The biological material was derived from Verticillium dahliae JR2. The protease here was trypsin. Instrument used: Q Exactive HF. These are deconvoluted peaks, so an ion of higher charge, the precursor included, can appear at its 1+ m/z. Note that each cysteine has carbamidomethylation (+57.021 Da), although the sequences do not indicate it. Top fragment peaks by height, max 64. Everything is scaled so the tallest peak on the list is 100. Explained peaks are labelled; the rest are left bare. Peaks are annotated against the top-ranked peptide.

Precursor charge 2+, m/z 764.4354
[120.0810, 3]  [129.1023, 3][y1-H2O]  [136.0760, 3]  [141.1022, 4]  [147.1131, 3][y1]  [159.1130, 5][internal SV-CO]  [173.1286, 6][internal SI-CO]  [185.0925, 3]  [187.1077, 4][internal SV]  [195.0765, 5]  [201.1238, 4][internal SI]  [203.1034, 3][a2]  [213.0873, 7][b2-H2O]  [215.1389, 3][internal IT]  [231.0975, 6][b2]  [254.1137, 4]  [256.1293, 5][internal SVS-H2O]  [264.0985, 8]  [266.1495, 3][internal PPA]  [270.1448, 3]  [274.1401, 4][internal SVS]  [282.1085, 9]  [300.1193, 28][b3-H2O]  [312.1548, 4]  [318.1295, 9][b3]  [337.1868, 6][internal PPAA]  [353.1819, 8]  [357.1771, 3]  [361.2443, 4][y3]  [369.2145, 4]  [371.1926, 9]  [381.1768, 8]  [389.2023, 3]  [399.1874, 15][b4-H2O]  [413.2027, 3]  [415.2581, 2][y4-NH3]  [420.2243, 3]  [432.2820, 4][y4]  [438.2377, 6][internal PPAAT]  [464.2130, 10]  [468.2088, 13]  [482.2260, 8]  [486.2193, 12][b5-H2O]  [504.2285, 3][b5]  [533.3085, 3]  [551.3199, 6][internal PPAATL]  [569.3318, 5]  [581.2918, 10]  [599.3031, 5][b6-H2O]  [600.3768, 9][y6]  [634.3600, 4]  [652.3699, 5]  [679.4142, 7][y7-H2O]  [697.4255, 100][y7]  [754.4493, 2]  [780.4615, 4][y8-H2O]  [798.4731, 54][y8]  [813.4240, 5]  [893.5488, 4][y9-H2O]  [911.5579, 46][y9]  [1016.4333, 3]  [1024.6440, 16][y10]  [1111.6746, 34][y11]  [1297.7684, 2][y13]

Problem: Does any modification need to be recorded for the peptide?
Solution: No, there is none to report.

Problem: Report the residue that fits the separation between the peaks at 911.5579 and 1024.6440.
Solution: The observed gap, 113.0861, agrees with the residue mass of leucine or isoleucine (L/I), 113.0841.

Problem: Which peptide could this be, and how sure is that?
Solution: ETSVSIITPPAATLK, 0.99